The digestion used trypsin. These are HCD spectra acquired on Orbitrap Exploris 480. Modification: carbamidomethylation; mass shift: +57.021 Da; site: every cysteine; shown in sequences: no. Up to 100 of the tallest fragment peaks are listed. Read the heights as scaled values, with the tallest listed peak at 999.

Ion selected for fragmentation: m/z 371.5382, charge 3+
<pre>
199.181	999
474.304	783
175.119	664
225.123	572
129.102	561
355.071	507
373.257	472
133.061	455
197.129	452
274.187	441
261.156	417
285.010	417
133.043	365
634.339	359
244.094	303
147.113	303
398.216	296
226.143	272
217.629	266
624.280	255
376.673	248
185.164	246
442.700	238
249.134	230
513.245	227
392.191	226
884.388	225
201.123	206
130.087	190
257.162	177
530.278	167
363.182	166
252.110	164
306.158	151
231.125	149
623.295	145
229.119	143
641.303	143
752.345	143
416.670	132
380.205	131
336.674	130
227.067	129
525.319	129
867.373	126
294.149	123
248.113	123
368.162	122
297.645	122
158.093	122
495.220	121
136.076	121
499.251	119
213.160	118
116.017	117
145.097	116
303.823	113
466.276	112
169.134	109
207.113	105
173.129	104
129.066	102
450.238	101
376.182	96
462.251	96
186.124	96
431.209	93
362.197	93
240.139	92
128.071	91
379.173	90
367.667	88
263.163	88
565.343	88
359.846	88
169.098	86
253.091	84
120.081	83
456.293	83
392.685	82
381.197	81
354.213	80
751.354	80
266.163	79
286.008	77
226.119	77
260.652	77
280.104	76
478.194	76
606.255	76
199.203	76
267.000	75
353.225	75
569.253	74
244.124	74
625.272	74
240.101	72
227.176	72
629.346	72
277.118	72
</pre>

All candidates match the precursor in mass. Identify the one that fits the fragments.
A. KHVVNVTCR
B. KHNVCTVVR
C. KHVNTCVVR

Choose B, KHNVCTVVR. Matched b and y ion counts: 2 for A, 8 for B and 6 for C.

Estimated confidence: 99%
Fragment matches: immonium C(cam) = 133.043, y1-NH3 = 158.093, y1 = 175.119, b4(2+) = 240.139, b2-NH3 = 249.134, y2-NH3 = 257.162, b2 = 266.163, y2 = 274.187, b3-H2O = 362.197, b3-NH3 = 363.182, y3 = 373.257, b3 = 380.205, y4-H2O = 456.293, b4-NH3 = 462.251, y4 = 474.304, y5 = 634.339